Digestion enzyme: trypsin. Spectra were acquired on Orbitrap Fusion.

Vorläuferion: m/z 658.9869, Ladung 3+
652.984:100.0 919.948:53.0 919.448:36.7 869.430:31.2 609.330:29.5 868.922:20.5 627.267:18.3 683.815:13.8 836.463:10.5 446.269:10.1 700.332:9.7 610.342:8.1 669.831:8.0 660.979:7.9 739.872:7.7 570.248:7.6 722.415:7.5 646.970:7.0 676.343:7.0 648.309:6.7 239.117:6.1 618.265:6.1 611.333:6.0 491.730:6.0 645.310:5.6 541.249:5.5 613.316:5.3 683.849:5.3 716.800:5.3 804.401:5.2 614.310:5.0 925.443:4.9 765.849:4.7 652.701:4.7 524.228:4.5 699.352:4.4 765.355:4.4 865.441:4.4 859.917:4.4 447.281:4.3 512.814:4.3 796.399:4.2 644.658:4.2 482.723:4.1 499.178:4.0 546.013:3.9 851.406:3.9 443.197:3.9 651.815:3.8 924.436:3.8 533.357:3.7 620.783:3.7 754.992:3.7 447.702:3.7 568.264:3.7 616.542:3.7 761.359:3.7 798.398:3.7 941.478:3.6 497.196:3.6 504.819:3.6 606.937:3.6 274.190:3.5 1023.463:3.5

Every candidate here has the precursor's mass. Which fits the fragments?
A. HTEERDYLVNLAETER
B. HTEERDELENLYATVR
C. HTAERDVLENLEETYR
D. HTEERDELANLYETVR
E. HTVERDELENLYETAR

Answer B: HTEERDELENLYATVR. b and y ions with a match: 6 for A, 16 for B, 5 for C, 9 for D and 3 for E.

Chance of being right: 0.99
Fragment assignments: prec-H2O³⁺ at 652.984, y15²⁺ M+1 at 919.948, y15²⁺ at 919.448, y14²⁺ M+1 at 869.430, y5 at 609.330, y14²⁺ at 868.922, b10²⁺ at 627.267, b11²⁺ at 683.815, y7 at 836.463, y4 at 446.269, y12²⁺ at 739.872, b9²⁺ at 570.248, y6 at 722.415, b2 at 239.117, b10-H2O²⁺ at 618.265, y13²⁺ at 804.401, b12²⁺ at 765.355, y14-H2O²⁺ at 859.917, b14²⁺ at 851.406, b4 at 497.196, y2 at 274.190